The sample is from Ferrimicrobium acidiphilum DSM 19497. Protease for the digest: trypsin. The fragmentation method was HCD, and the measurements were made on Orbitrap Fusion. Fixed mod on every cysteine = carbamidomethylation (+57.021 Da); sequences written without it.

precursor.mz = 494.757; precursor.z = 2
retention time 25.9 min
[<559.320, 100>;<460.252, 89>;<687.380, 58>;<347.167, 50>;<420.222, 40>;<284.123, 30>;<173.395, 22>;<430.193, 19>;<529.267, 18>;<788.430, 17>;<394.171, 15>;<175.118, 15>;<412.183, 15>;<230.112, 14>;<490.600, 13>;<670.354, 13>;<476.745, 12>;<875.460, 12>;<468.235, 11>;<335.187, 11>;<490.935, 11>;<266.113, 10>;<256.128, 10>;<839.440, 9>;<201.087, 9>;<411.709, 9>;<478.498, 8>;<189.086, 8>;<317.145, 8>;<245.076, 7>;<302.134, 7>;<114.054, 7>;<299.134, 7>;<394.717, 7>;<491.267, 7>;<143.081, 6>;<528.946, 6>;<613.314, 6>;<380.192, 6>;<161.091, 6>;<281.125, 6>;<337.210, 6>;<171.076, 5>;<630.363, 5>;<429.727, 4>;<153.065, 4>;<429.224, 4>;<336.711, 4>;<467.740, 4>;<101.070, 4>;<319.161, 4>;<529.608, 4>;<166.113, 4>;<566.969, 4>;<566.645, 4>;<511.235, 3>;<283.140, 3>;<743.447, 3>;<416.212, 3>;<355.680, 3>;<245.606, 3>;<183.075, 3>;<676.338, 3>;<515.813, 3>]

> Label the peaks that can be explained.
559.320 [y5]; 460.252 [y4]; 687.380 [y6]; 347.167 [y3]; 284.123 [b3-H2O]; 430.193 [b4]; 529.267 [b5]; 788.430 [y7]; 175.118 [y1]; 412.183 [b4-H2O]; 230.112 [internal TQ]; 670.354 [y6-NH3]; 875.460 [y8]; 335.187 [y6-H2O^2+]; 201.087 [b2]; 189.086 [internal ST]; 317.145 [internal STQ]; 302.134 [b3]; 114.054 [b1]; 299.134 [internal STQ-H2O]; 394.717 [y7^2+]; 161.091 [internal ST-CO]; 171.076 [internal ST-H2O]; 429.727 [y8-H2O^2+ iso1]; 429.224 [y8-H2O^2+]; 101.070 [imm. Q]; 416.212 [internal STQV]; 183.075 [b2-H2O]

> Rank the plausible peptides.
1. [Acetyl]-ASTQVIGDR: 0.99

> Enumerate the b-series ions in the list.
b1, b2, b3, b4 and b5.

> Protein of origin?
Uridylate kinase (pyrH, A0A0D8FYI8), residues 2 to 10.

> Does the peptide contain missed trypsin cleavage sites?
There are none.

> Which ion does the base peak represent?
m/z 559.320 corresponds to y5, i.e. the last 5 residues (VIGDR), charge 1+.